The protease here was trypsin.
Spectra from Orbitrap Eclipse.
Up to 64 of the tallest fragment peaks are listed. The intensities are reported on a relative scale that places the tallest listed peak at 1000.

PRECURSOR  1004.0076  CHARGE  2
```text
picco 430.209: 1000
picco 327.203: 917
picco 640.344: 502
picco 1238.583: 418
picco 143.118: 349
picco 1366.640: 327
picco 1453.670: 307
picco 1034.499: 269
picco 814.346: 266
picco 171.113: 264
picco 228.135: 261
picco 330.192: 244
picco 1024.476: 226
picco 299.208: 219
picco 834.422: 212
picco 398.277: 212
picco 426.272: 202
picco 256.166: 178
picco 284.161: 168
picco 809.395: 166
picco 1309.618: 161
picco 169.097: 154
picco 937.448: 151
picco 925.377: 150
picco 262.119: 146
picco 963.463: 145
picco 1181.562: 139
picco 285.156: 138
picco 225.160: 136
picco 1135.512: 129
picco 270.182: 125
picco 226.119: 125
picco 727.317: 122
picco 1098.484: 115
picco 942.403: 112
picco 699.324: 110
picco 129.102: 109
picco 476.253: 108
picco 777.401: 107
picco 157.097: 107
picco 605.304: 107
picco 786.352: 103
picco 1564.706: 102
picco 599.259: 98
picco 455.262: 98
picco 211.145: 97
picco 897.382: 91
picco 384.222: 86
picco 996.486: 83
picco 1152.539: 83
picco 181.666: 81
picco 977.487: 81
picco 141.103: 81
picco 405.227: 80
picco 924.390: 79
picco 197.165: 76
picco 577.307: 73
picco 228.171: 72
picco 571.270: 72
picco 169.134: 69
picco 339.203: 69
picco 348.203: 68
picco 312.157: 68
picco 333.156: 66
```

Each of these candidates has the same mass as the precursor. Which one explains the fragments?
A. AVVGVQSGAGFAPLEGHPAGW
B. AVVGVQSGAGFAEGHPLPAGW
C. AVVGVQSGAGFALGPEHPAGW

Option B, AVVGVQSGAGFAEGHPLPAGW. The matched b and y ions number 14 for A, 17 for B and 14 for C.

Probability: 99%
Peak labels: 262.119 (y2), 333.156 (y3), 430.209 (y4), 640.344 (y6), 777.401 (y7), 834.422 (y8), 963.463 (y9), 1034.499 (y10), 1181.562 (y11), 1238.583 (y12), 1309.618 (y13), 1366.640 (y14), 1453.670 (y15), 171.113 (b2), 270.182 (b3), 327.203 (b4), 426.272 (b5), 1564.706 (y16-NH3), 143.118 (a2), 299.208 (a4), 398.277 (a5), 129.102 (internal VG-CO), 141.103 (internal PA-CO), 157.097 (internal VG), 169.097 (internal PA), 211.145 (internal PL), 226.119 (internal PAG), 228.135 (internal VQ), 256.166 (internal VVG), 285.156 (internal GVQ), 339.203 (internal LPAG), 348.203 (internal HPL), 384.222 (internal VGVQ)